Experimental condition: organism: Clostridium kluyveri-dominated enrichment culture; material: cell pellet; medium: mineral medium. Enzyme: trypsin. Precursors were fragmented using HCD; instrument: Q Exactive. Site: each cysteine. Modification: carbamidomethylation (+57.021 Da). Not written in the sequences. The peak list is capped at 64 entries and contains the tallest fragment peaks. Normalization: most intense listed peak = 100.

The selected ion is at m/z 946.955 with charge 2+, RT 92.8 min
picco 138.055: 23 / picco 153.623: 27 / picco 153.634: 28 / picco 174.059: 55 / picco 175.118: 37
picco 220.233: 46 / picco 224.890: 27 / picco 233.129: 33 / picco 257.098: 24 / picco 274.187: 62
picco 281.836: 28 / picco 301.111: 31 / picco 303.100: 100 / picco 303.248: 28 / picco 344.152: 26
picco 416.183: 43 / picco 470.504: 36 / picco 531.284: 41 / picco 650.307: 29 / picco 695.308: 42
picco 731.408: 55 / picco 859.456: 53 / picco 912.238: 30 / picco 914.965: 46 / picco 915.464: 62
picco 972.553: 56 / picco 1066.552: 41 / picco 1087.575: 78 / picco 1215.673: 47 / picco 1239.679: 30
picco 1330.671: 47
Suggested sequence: [+42.0106]-MEIM[+15.9949]DKDLQSIQEVR
Est. probability: 99%
Modified residues: acetylation on the N-terminus and oxidation on M4; Calculated monoisotopic mass: 1891.9020 Da; Share of listed intensity explained: 52%; Bond coverage: 12 of 14; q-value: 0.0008; Precursor neutral mass: 1891.895 Da; Stretches of unproven order: S10-I11, Q12-E13
Annotation:
- b1, 174.059
- y1, 175.118
- y2, 274.187
- b2, 303.100
- b3, 416.183
- y4, 531.284
- y6, 731.408
- y7, 859.456
- y8, 972.553
- y9, 1087.575
- y10, 1215.673
- y11, 1330.671